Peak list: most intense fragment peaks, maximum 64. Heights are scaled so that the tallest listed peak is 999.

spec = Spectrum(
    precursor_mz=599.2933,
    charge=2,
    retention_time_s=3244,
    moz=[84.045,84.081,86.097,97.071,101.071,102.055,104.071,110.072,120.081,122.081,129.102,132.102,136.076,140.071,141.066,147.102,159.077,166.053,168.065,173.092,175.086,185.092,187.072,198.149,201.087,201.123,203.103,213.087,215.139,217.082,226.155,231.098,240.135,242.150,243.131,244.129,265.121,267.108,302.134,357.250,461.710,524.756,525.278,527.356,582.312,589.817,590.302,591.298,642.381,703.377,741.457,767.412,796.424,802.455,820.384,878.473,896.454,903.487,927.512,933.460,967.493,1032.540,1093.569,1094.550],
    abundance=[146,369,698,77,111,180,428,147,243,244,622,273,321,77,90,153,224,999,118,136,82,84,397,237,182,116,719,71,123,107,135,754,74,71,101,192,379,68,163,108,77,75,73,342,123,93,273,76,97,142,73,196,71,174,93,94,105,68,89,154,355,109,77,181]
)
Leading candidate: TEAENKFLVM(ox) - 99%
PTMs: oxidation on M10
Molecular formula: C52H84N12O18S
Monoisotopic mass: 1196.5747 Da
Precursor mass error: -2.2 ppm
Intensity explained: 46%
Backbone bonds with an ion: 7 of 9
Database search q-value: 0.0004
Taxon: Homo sapiens
Precursor neutral mass: 1196.572 Da
Matched peaks: 166.05 [y1] | 231.10 [b2] | 203.10 [a2] | 86.10 [immonium L/I] | 265.12 [y2] | 84.08 [immonium K-NH3] | 967.49 [y8] | 120.08 [immonium F] | 767.41 [y6] | 102.06 [immonium E] | 302.13 [b3] | 933.46 [b8] | 84.05 [immonium E-H2O] | 201.12 [y2-CH4SO] | 1032.54 [b9] | 896.45 [y7] | 820.38 [b7] | 525.28 [y4] | 213.09 [b2-H2O] | 903.49 [y8-CH4SO]

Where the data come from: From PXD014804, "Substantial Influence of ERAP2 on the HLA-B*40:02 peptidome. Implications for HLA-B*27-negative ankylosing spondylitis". Sample from Homo sapiens. Recorded for this sample: strain: HMy2.C1R transfected with HLA-B*40:02; material: B lymphoblastoid cells; extract: HLA class I-bound peptides (W6/32 immunoaffinity, acid elution). The samples were not digested with a protease. Instrument and fragmentation method: Q Exactive, HCD.